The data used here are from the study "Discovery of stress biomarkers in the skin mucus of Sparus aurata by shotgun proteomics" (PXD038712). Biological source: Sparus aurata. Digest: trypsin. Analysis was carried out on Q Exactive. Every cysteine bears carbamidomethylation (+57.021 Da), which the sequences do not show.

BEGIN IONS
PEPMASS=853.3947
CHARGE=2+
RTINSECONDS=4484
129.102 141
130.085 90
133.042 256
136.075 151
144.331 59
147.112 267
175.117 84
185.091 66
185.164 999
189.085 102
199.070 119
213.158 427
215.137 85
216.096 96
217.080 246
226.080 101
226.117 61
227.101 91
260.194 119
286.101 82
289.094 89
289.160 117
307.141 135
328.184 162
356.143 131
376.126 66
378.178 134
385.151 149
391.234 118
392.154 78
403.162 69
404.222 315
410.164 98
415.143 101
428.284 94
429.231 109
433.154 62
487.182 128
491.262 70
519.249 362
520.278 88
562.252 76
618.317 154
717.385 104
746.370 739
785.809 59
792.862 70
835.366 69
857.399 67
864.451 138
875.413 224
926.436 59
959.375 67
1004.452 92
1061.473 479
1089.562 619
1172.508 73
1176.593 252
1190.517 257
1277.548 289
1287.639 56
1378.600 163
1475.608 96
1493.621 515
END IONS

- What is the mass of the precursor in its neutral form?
  It comes to 1704.775 Da, via (m/z − 1.00728) × 2.

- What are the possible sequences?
  1. IVDTSEGEEPEEMLK (prob. 99%)

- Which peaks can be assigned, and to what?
  y1-H2O 129.102
y1-NH3 130.085
y1 147.112
a2 185.164
internal-TS 189.085
internal-DT-H2O 199.070
b2 213.158
internal-DT 217.080
internal-EP 227.101
y2 260.194
b3 328.184
internal-EEP 356.143
y3 391.234
b4 429.231
internal-DTSE 433.154
internal-PEEM 487.182
y4 520.278
y6 746.370
y7-H2O 857.399
y7 875.413
y8 1004.452
y9 1061.473
y10-H2O 1172.508
y10 1190.517
y11 1277.548
y12 1378.600
y13-H2O 1475.608
y13 1493.621

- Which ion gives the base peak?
  mz=185.164; ion=a2; description=the first 2 residues (IV), charge 1+, minus CO

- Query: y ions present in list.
  y1, y2, y3, y4, y6, y7, y8, y9, y10, y11, y12 and y13.

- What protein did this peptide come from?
  Macrophage-capping protein (CAPG, A0A671VU84), residues 222 to 236.

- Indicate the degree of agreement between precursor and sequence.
  Theory gives m/z 853.3955; the error is then -0.9 ppm.